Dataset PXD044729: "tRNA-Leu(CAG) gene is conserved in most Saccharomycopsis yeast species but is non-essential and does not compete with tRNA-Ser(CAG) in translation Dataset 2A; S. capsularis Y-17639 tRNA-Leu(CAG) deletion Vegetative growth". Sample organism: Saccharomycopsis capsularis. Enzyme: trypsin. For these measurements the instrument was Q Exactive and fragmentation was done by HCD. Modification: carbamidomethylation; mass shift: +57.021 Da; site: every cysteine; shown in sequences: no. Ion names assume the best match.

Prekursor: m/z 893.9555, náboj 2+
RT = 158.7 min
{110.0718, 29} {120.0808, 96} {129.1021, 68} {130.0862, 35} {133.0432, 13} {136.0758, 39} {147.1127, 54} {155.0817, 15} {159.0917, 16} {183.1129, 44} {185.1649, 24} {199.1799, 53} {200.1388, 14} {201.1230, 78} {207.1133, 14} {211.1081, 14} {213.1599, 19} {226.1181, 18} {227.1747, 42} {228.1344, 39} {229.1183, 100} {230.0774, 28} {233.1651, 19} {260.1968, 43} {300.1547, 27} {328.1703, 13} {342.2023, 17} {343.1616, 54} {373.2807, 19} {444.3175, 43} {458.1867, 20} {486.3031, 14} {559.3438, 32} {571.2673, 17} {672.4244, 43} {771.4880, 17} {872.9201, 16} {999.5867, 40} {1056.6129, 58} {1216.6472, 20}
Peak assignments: 147.1127 [y1], 260.1968 [y2], 373.2807 [y3], 444.3175 [y4], 559.3438 [y5], 672.4244 [y6], 999.5867 [y9], 1056.6129 [y10], 1216.6472 [y11], 229.1183 [b2], 342.2023 [b3], 571.2673 [b5], 129.1021 [y1-H2O], 130.0862 [y1-NH3], 211.1081 [b2-H2O], 201.1230 [a2], 155.0817 [int. GP], 185.1649 [int. VL-CO], 199.1799 [int. LL-CO], 200.1388 [int. LN-CO], 213.1599 [int. VL], 227.1747 [int. LL], 228.1344 [int. LN], 230.0774 [int. ND], 300.1547 [int. LDA], 328.1703 [int. PMV], 343.1616 [int. DLN], 458.1867 [int. DLND], 133.0432 [C(cam) immonium]
Possible sequences:
- IDLNDCGPMVLDALLK	confident
Calculated mass: 1785.9005 Da
Precursor mass error: -2.3 ppm
Matched intensity: 76%
Backbone bonds with an ion: 11 of 15
Cleavage: one end was not made by the enzyme
Residues the ladder does not order: I1-D2, N4-D5, P8-V10